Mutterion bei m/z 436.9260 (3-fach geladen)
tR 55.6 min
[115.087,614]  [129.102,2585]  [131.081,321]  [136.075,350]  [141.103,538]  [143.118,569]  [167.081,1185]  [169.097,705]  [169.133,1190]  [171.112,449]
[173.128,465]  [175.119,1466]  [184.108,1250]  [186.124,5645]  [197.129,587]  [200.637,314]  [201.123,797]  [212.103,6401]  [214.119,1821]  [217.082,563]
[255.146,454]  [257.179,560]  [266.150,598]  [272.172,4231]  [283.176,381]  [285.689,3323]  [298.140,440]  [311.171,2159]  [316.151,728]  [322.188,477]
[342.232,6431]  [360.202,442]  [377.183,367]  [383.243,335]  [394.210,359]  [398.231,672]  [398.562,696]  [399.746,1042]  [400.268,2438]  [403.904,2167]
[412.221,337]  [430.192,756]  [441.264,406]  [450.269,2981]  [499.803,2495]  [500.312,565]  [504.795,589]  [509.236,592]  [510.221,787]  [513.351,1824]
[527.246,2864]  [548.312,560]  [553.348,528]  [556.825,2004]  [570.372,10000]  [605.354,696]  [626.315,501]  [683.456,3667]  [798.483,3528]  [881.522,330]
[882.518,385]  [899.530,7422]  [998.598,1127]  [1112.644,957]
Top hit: VPNVTDIGLKPR, 99%
Modifications: none
Elemental formula: C58H101N17O17
Calculated mass: 1307.7561 Da
Precursor error: +0.0 ppm
Cleavages seen: 11 of 11
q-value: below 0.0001
Peaks accounted for: y5+ (570.372) | y8+ (899.530) | y6++ (342.232) | int PN (212.103) | int NV-CO (186.124) | y2+ (272.172) | y6+ (683.456) | y7+ (798.483) | y5++ (285.689) | y8++ (450.269) | int PNVTD (527.246) | y9++ (499.803) | y3+ (400.268) | y11+++ (403.904) | b3+ (311.171) | y10++ (556.825) | y4+ (513.351) | int NV (214.119) | y1+ (175.119) | int PN-CO (184.108) | a2+ (169.133) | y9+ (998.598) | y7++ (399.746) | y10+ (1112.644) | int VT (201.123) | int NVTD (430.192) | int VTD (316.151) | y11++ (605.354) | b2+ (197.129) | int IG-CO (143.118) | int TD (217.082) | y4++ (257.179) | y10-NH3++ (548.312) | y5-NH3+ (553.348) | b6+ (626.315) | int VT-CO (173.128) | y2-NH3+ (255.146) | int IG (171.112) | int VTD-H2O (298.140) | y8-H2O++ (441.264) | a3+ (283.176) | int PNVT (412.221) | y3-NH3+ (383.243) | y8-H2O+ (881.522) | y3++ (200.637)

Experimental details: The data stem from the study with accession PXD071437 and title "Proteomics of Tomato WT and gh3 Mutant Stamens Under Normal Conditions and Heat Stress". Organism of origin: Solanum lycopersicum. Sample details: strain: Micro-Tom; material: stamens from 10 mm floral buds. The protein sample was treated with trypsin for digestion. For these measurements the instrument was Q Exactive.